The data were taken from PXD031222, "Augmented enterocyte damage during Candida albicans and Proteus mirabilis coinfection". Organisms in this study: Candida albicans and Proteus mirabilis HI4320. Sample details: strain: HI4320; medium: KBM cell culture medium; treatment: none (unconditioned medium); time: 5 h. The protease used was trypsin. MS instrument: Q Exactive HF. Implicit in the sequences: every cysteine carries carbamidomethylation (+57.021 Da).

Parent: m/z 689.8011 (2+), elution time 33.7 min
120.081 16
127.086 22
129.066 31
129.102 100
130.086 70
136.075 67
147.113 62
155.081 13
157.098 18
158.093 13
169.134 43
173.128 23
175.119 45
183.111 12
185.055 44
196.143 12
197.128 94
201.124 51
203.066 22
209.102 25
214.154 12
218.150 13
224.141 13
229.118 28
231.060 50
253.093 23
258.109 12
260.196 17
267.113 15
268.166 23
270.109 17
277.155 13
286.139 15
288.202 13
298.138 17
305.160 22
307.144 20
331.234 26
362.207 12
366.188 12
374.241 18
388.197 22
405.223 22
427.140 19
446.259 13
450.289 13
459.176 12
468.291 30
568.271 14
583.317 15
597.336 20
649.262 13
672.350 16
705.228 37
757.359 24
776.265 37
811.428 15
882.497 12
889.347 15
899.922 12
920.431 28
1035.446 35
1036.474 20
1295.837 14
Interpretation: DDIDYCEHALK (99%)
Chemical formula: C58H87N15O22S
Monoisotopic mass: 1377.5871 Da
Mass error: +0.4 ppm
From protein: Plasmid ATP-dependent helicase (PMI2480, B4EWU7)
Taxon: Proteus mirabilis
Measured neutral mass: 1377.588 Da
Order taken from the database: none
Peak assignments: y1 at 147.11, y2 at 260.20, y3 at 331.23, y4 at 468.29, y5 at 597.34, y6 at 757.36, y7 at 920.43, y8 at 1035.45, b2 at 231.06, b4 at 459.18, y1-H2O at 129.10, y1-NH3 at 130.09, a2 at 203.07, internal CEH at 427.14, imm. Y at 136.08
Probably mixed in: NNELPEVHDAIK (2+, m/z 689.85): y4 at 446.26, b5 at 568.27, y5 at 583.32, y7 at 811.43